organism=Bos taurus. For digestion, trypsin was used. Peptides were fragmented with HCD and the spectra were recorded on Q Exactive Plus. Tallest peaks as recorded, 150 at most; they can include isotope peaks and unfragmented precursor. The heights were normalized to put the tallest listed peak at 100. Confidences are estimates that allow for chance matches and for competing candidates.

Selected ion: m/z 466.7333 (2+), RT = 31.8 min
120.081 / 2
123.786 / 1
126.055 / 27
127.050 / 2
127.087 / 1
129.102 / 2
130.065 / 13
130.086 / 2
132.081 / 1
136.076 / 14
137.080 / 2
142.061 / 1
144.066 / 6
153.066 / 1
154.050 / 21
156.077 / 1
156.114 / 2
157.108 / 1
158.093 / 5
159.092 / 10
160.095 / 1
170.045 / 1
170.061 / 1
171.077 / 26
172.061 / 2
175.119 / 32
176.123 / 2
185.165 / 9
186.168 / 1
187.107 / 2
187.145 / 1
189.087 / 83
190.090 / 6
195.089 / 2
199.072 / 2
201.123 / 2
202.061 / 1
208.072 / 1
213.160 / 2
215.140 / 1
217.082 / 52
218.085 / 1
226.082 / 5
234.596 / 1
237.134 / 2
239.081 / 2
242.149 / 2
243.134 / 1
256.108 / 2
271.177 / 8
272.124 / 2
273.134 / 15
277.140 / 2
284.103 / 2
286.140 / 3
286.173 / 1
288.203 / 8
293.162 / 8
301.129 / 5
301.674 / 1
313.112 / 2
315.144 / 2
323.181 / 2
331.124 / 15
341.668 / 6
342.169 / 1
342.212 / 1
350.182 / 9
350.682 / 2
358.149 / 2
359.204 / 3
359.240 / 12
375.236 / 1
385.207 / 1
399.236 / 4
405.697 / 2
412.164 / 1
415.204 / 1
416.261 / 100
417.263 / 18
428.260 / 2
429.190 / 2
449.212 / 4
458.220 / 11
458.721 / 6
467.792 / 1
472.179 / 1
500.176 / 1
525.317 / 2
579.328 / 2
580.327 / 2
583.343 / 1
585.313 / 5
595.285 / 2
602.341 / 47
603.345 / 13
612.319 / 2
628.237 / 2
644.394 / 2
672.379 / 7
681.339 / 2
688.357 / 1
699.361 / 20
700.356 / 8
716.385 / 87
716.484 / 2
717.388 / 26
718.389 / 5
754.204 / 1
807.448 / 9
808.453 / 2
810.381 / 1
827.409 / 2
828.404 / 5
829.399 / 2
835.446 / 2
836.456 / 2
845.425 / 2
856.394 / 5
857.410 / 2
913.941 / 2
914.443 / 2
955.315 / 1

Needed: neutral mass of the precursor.
Subtract 1.00728 from the m/z and multiply the result by 2: 931.452 Da.

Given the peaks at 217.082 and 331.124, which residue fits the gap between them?
They sit 114.042 apart, and that matches asparagine (N) (residue mass 114.043).

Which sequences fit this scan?
SENWGALR [99%]

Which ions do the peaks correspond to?
y1-H2O+ at 157.108, y1-NH3+ at 158.093, immonium W at 159.092, immonium W isotope at 160.095, y1+ at 175.119, y1+ isotope at 176.123, a2+ at 189.087, a2+ isotope at 190.090, b2-H2O+ at 199.072, b2+ at 217.082, b2+ isotope at 218.085, internal-GAL at 242.149, y2-NH3+ at 271.177, internal-NW-CO at 273.134, y2+ at 288.203, y5-NH3++ at 293.162, internal-NW at 301.129, y5++ at 301.674, b3-H2O+ at 313.112, internal-WGA at 315.144, b3+ at 331.124, y3-NH3+ at 342.212, y6-NH3++ at 350.182, y6-NH3++ isotope at 350.682, internal-NWG at 358.149, y3+ at 359.240, y4-NH3+ at 399.236, y4+ at 416.261, y4+ isotope at 417.263, internal-NWGA at 429.190, p-NH3++ at 458.220, p-NH3++ isotope at 458.721, b4-NH3+ at 500.176, y5-NH3+ at 585.313, y5+ at 602.341, y5+ isotope at 603.345, b6-NH3+ at 628.237, y6-NH3+ at 699.361, y6+ at 716.385, y6+ isotope at 717.388, y6+ 2nd isotope at 718.389, y7-H2O+ at 827.409, y7-NH3+ at 828.404, y7+ at 845.425

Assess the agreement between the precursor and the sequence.
The deviation from the calculated m/z of 466.7329 is +0.9 ppm.

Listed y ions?
y1, y2, y3, y4, y5, y6 and y7.

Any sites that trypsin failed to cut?
The peptide contains none.

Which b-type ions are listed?
b2 and b3.